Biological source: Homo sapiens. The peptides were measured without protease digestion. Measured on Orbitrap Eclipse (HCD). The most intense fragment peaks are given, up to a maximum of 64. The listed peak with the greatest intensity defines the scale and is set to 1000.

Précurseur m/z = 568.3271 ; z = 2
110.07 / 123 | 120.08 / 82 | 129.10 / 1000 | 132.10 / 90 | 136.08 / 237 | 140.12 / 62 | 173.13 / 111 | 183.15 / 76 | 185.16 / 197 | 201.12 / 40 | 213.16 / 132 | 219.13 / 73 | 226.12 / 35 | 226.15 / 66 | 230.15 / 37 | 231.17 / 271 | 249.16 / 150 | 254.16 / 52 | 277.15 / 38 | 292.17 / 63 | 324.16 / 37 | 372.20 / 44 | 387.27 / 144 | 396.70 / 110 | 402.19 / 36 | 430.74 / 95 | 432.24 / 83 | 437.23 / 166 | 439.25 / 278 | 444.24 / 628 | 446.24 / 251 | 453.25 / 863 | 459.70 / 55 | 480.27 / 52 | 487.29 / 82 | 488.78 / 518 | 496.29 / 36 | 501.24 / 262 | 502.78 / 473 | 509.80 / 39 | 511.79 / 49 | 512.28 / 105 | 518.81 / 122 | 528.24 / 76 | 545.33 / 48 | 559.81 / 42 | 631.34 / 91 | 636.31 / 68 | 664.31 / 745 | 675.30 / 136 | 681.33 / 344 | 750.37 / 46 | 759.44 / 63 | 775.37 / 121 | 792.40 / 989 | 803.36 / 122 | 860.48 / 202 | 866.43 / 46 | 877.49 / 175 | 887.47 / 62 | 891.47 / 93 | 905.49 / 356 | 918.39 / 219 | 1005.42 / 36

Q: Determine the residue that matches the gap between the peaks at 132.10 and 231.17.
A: Gap 99.07: valine (V), residue mass 99.07.

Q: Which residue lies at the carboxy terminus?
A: That is leucine or isoleucine (L/I).

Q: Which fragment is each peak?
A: {"y1": 132.10, "imm(Y)": 136.08, "y2-H2O": 213.16, "y2": 231.17, "internal YK": 292.17, "b3": 372.20, "b6++": 396.70, "b7-H2O++": 444.24, "b7++": 453.25, "b4": 501.24, "b8++": 502.78, "precursor-NH3++": 559.81, "a5": 636.31, "b5": 664.31, "b6-NH3": 775.37, "b6": 792.40, "a7": 877.49, "b7-H2O": 887.47, "b7": 905.49}

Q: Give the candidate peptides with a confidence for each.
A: RSQEYKIVL
Probability correct: 99%